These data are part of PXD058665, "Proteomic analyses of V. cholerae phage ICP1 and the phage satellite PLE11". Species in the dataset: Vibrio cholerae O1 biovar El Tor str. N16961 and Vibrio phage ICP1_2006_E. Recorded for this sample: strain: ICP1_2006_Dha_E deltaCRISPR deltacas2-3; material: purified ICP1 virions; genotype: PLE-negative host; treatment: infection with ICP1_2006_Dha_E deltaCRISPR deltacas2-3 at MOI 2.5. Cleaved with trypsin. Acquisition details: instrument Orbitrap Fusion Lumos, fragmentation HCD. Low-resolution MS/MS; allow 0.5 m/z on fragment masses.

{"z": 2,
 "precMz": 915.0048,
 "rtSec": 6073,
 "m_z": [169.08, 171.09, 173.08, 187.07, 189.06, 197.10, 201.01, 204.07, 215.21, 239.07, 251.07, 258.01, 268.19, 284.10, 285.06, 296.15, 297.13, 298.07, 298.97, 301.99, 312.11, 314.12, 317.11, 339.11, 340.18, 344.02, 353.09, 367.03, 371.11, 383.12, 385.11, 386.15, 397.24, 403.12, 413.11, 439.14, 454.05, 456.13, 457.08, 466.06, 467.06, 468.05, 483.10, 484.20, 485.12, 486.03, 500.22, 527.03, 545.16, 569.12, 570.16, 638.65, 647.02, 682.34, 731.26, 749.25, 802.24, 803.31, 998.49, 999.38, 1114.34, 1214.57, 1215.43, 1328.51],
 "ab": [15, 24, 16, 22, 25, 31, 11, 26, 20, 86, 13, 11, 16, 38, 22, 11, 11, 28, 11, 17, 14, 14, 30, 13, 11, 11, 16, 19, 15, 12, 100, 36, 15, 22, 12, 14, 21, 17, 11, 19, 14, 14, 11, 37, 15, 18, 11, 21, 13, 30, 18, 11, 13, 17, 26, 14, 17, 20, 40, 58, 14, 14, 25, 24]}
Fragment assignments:
| m/z | ion |
|---|---|
| 171.09 | b2-H2O |
| 187.07 | y2-NH3 |
| 189.06 | b2 |
| 204.07 | y2 |
| 284.10 | b3-H2O |
| 301.99 | b3 |
| 317.11 | y3 |
| 385.11 | b4-H2O |
| 386.15 | b4-H2O 13C |
| 403.12 | b4 |
| 484.20 | b5-H2O |
| 485.12 | b5-H2O 13C |
| 545.16 | y5 |
| 731.26 | y7 |
| 802.24 | y8 |
| 803.31 | a8 |
| 998.49 | y10 |
| 1214.57 | y12 |
Best match: STLTVLTDPVAADDLLGK
Estimated confidence: almost certain
Mods: none
Precursor error: +6.6 ppm
Backbone bonds with an ion: 10 of 17
From protein: Conserved structural protein (ORF84, F1D1A6)
Protein positions: 240-257
Measured neutral mass: 1827.995 Da